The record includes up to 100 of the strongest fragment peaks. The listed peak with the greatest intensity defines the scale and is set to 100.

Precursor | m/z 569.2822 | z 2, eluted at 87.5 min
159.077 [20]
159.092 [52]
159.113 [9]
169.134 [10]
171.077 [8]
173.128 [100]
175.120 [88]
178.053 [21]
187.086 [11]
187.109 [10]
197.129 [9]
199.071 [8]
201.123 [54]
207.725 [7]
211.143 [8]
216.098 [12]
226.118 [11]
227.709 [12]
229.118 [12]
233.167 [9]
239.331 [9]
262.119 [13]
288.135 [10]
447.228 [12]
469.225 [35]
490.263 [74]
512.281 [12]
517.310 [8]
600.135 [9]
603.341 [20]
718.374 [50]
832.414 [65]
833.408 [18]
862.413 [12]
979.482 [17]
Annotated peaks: 175.120 y1 | 490.263 y4 | 603.341 y5 | 718.374 y6 | 832.414 y7 | 979.482 y8 | 159.077 b2 | 288.135 b3-H2O | 159.113 int. SV-CO | 173.128 int. IS-CO | 187.109 int. SV | 201.123 int. IS | 229.118 int. S[Formyl]I | 262.119 int. FN
ID: SAFNS[Formyl]ISVER [90%]
Modified residues: formylation on S5 | Molecular formula: C48H76N14O18 | Error: +3.2 ppm | Share of listed intensity explained: 65% | Bond coverage: 6 of 9 | Measured neutral mass: 1136.550 Da

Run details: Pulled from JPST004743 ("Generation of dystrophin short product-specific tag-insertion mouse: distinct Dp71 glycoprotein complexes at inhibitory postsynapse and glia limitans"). Sample organism: Mus musculus. Digest: trypsin. Tandem mass spectra were obtained on Q Exactive by means of HCD fragmentation.